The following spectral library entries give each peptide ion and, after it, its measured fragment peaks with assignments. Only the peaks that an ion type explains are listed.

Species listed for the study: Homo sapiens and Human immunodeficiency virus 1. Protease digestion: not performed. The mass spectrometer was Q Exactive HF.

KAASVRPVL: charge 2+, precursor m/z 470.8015
84.081,100 (immonium K-NH3);940.591,95 (precursor);812.497,52 (y(8));741.459,50 (y(7));670.423,15 (y(6))
70.065,12 (immonium P);86.096,11 (immonium L/I);200.139,9 (b(2));183.113,9 (b(2)-NH3);72.081,8 (immonium V)
101.107,7 (a(1));583.391,5 (y(5));461.794,4 (precursor-H2O++);182.129,4 (b(2)-H2O);484.323,4 (y(4))
328.222,3 (y(3));792.471,3 (b(8)-NH3);405.252,3 (b(8)++);613.377,3 (b(6));254.149,2 (b(3)-NH3)
693.403,2 (b(7)-NH3);271.176,2 (b(3));253.165,2 (b(3)-H2O);132.102,1 (y(1))
Assignment confidence: near certain, 99%

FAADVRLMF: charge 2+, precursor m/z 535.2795
120.081,100 (immonium F);191.118,44 (a(2));86.097,37 (immonium L/I);219.113,32 (b(2));665.380,32 (y(5))
851.444,26 (y(7));166.086,11 (y(1));780.404,10 (y(6));922.480,7 (y(8));104.053,5 (immonium M)
566.311,5 (y(4));290.150,2 (b(3));500.302,2 (internal VRLM);405.176,2 (b(4))
Assignment confidence: near certain, 99%

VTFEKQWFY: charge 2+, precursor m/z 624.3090
120.081,100 (immonium F);182.081,43 (y(1));173.128,38 (a(2));201.123,32 (b(2));136.076,24 (immonium Y)
329.150,21 (y(2));919.466,19 (b(7));159.092,14 (immonium W);1047.493,14 (y(7));533.272,11 (internal FEKQ)
771.382,11 (y(5));733.388,10 (b(6));249.124,8 (internal TF);891.472,8 (a(7));330.181,8 (b(3)-H2O)
277.118,7 (internal FE);221.128,7 (internal TF-CO);590.309,7 (internal KQWF);900.424,6 (y(6));102.055,6 (immonium E)
183.113,5 (b(2)-H2O);315.145,5 (internal QW);462.214,5 (internal QWF);240.134,5 (internal EK-H2O);258.145,4 (internal EK)
306.160,4 (internal WF-CO);1038.538,4 (a(8));1066.534,4 (b(8));405.213,4 (internal FEK);715.376,4 (b(6)-H2O)
334.155,3 (internal WF);443.240,3 (internal KQW);477.234,3 (b(4));1148.540,3 (y(8));605.329,3 (b(5))
572.279,3 (internal EKQW)
Assignment confidence: near certain, 99%

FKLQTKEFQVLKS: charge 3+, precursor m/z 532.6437
120.081,100 (immonium F);1320.752,50 (y(11));1595.915,43 (precursor);276.171,20 (b(2));234.145,19 (y(2))
1448.848,19 (y(12));1249.693,15 (b(10));1221.700,11 (a(10));1189.657,10 (y(10)-H2O);1302.740,10 (y(11)-H2O)
1362.775,8 (b(11));1079.609,8 (y(9));347.229,7 (y(3));850.467,6 (y(7));389.255,6 (b(3))
Assignment confidence: near certain, 99%

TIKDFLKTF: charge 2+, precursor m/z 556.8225
84.081,100 (immonium K-NH3);86.096,93 (immonium L/I);120.081,69 (immonium F);187.144,27 (a(2));166.086,22 (y(1))
898.503,15 (y(7));267.134,12 (y(2));215.139,7 (b(2));605.328,5 (b(5));947.554,5 (b(8))
504.281,4 (internal IKDF);718.413,4 (b(6));395.229,3 (y(3))
Assignment confidence: near certain, 99%

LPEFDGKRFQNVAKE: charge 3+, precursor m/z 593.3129
1664.834,100 (y(14));1567.781,17 (y(13));1438.739,17 (y(12));1777.914,17 (precursor);1176.642,9 (y(10))
1646.814,7 (y(14)-H2O);1291.672,6 (y(11));1549.766,6 (y(13)-H2O);227.102,6 (internal PE);1420.729,5 (y(12)-H2O)
276.155,5 (y(2));1502.771,4 (b(13));148.060,4 (y(1));183.149,3 (a(2));199.107,3 (internal PE-CO)
211.144,3 (b(2));200.139,3 (internal AK);489.197,2 (internal PEFD);1403.737,2 (a(12));347.192,2 (y(3))
1431.737,2 (b(12));1630.872,2 (b(14));340.186,2 (b(3));1474.773,1 (a(13));130.050,1 (y(1)-H2O)
1332.666,1 (b(11))
Assignment confidence: near certain, 99%